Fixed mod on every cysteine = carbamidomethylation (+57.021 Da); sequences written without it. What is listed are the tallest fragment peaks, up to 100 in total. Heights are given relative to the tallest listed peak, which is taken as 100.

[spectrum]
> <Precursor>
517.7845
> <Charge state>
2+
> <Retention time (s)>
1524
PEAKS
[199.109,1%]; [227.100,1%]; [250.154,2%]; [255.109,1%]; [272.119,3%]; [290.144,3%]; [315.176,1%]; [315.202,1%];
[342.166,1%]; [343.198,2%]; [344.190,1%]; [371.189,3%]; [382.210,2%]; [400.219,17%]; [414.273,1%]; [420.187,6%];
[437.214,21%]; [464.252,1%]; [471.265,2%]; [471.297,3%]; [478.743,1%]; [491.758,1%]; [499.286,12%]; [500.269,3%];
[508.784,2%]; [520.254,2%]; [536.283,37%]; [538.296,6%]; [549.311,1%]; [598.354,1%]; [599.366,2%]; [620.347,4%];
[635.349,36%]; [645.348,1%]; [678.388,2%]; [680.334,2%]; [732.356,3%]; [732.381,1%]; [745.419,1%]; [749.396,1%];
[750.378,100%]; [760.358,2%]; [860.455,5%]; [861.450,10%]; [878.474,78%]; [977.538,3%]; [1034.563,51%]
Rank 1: GVKDVVFDR - secure, 99%
Modifications: none
Precursor error: -1.2 ppm
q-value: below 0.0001
Protein match: Large ribosomal subunit protein uL18 (rplR, B8H4F0)
Location: 85-93
Organism: Caulobacter vibrioides
Observed mass: 1033.554 Da
Fragment assignments: 750.38 y6, 878.47 y7, 1034.56 precursor, 536.28 y4, 635.35 y5, 437.21 y3, 400.22 b4, 499.29 b5, 861.45 y7-NH3, 420.19 y3-NH3, 860.46 b8, 290.14 y2, 977.54 y8, 382.21 b4-H2O, 508.78 precursor-H2O(2+), 343.20 int. VKD, 598.35 b6, 745.42 b7

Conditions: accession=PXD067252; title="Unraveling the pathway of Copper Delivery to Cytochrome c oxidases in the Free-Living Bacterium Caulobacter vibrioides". Sample origin: Caulobacter vibrioides NA1000. Recorded for this sample: strain: NA1000; material: whole cells. Digestion protease: trypsin. The data come from timsTOF Pro.